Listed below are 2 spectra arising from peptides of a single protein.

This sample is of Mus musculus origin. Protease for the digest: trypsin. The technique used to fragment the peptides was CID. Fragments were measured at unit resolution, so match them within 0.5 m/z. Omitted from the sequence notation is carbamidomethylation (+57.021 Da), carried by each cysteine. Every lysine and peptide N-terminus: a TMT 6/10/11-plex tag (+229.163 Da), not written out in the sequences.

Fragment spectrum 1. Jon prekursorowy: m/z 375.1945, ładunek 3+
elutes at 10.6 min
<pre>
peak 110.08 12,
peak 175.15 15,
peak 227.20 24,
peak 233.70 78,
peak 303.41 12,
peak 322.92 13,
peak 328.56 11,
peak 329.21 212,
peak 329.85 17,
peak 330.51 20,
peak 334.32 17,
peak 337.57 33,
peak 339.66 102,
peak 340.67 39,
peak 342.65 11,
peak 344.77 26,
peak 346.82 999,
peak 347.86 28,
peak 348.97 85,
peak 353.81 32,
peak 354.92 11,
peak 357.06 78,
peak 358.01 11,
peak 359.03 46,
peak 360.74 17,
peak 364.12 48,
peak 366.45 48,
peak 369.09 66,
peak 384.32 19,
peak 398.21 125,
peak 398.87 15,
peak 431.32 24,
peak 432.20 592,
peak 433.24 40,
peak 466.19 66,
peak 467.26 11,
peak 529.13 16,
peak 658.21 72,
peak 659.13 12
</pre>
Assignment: SDPEHPGR (0.99)
Annotated peaks:
m/z 233.70: y4^2+
m/z 329.21: y3
m/z 346.82: y6^2+
m/z 398.21: b5^2+
m/z 432.20: b2
m/z 433.24: b2 isotope
m/z 466.19: y4
m/z 467.26: y4 isotope
m/z 658.21: b4
m/z 659.13: b4 isotope

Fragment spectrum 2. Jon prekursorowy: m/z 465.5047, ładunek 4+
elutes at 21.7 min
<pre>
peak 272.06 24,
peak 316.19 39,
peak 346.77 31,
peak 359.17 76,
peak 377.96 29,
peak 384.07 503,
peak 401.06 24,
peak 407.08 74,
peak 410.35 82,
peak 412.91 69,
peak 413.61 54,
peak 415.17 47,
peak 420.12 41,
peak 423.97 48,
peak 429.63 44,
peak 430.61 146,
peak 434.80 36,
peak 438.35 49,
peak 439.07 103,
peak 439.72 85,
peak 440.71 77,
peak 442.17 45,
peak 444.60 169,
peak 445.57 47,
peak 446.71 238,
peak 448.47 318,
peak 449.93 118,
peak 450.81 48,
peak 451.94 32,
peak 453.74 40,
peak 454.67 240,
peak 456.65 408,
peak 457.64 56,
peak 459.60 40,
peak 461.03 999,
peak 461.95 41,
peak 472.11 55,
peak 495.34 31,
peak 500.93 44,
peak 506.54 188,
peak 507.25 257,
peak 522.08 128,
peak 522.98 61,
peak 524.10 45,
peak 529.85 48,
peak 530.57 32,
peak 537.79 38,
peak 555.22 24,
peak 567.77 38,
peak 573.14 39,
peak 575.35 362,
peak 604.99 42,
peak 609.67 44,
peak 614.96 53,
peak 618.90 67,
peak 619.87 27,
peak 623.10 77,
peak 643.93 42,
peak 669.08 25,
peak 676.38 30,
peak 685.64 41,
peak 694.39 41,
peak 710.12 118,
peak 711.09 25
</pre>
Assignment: YETSHSRPVTLSPR (0.95)
Annotated peaks:
m/z 272.06: y2
m/z 384.07: y10^3+
m/z 446.71: y12^3+
m/z 461.03: prec-18^4+
m/z 472.11: y4
m/z 507.25: y9^2+
m/z 522.08: b2
m/z 522.98: b2 isotope
m/z 573.14: y5
m/z 575.35: y10^2+
m/z 623.10: b3
m/z 710.12: b4
m/z 711.09: b4 isotope

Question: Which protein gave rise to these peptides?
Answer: E3 ubiquitin-protein ligase MIB2 (Mib2, Q8R516).

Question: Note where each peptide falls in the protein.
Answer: YETSHSRPVTLSPR (133-146), SDPEHPGR (436-443).

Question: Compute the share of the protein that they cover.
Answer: 22 of 973 residues, which is 2%.